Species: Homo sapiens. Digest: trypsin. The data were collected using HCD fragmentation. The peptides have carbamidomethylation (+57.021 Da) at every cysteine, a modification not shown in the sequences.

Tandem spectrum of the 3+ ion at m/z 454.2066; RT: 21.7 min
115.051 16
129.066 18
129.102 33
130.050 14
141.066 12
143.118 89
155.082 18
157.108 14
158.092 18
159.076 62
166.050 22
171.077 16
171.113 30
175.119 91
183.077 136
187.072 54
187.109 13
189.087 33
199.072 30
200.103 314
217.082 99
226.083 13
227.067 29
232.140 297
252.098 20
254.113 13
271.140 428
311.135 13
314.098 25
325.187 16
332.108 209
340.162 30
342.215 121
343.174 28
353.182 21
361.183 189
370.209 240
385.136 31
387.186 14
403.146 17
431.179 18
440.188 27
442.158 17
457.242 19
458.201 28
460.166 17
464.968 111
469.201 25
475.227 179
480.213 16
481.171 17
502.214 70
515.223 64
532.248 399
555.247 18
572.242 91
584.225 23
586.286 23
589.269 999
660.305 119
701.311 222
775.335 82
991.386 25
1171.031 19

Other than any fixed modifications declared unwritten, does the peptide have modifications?
Negative.

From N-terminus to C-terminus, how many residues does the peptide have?
A total of 14 residues.

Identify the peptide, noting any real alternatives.
AQAVSEDAGGNEGR
ID confidence: 99%
Other contenders: n/a

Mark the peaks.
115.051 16 internal-GG
129.066 18 internal-AG
129.102 33 ?
130.050 14 ?
141.066 12 ?
143.118 89 internal-AV-28
155.082 18 ?
157.108 14 y1-18
158.092 18 y1-17
159.076 62 internal-DA-28
166.050 22 ?
171.077 16 ?
171.113 30 internal-AV
175.119 91 y1
183.077 136 b2-17
187.072 54 internal-DA
187.109 13 internal-VS
189.087 33 internal-SE-28
199.072 30 internal-SE-18
200.103 314 b2
217.082 99 internal-SE
226.083 13 ?
227.067 29 ?
232.140 297 y2
252.098 20 ?
254.113 13 b3-17
271.140 428 b3
311.135 13 ?
314.098 25 internal-SED-18
325.187 16 ?
332.108 209 internal-SED
340.162 30 ?
342.215 121 a4
343.174 28 y3-18
353.182 21 b4-17
361.183 189 y3
370.209 240 b4
385.136 31 ?
387.186 14 internal-AVSE
403.146 17 internal-SEDA
431.179 18 internal-VSED
440.188 27 ?
442.158 17 ?
457.242 19 b5
458.201 28 y4-17
460.166 17 ?
464.968 111 ?
469.201 25 ?
475.227 179 y4
480.213 16 ?
481.171 17 ?
502.214 70 ?
515.223 64 y5-17
532.248 399 y5
555.247 18 ?
572.242 91 y6-17
584.225 23 ?
586.286 23 b6
589.269 999 y6
660.305 119 y7
701.311 222 b7
775.335 82 y8
991.386 25 ?
1171.031 19 ?